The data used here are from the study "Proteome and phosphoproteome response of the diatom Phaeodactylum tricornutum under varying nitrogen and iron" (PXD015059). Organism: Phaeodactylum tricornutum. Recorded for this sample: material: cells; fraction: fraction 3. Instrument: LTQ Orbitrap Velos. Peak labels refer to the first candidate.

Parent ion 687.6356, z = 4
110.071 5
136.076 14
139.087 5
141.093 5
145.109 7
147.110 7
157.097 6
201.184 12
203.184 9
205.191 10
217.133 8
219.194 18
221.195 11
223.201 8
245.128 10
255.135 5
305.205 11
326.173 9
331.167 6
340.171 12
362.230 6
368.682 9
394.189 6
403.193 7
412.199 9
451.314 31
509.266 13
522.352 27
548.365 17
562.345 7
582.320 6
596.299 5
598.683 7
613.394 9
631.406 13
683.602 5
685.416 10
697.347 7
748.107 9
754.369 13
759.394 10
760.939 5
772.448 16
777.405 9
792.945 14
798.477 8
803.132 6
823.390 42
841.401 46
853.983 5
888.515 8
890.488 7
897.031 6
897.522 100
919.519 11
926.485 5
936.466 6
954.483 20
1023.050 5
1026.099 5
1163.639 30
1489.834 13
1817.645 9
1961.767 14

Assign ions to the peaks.
ion	m/z
imm. Y	136.076
int(PF-CO)	217.133
int(PF)	245.128
b1	362.230
y1	451.314
b2	509.266
y2	522.352
y7^2	582.320
b3	596.299
y10^3	598.683
int(PTK(+304.21)-H2O)	613.394
int(PTK(+304.21))	631.406
y3	685.416
b4	697.347
b5	754.369
y4	772.448
b6-CH4SO	777.405
b10^2	792.945
y8^2	798.477
b6-H2O	823.390
b6	841.401
y10-H2O^2	888.515
b7-CH4SO	890.488
y10^2	897.522
y5	919.519
a7	926.485
b7-H2O	936.466
b7	954.483
b14-H2O^2	1023.050
y13^2	1026.099
y7	1163.639

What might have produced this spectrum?
(+304.21)-GM(+15.99)STGSIPTK(+304.21)PFFSYAK(+304.21)
P(correct): 99%

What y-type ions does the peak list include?
y1, y2, y3, y4, y5, y7, y8, y10 and y13.

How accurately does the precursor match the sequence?
Theory gives m/z 687.6356; the error is then 0.0 ppm.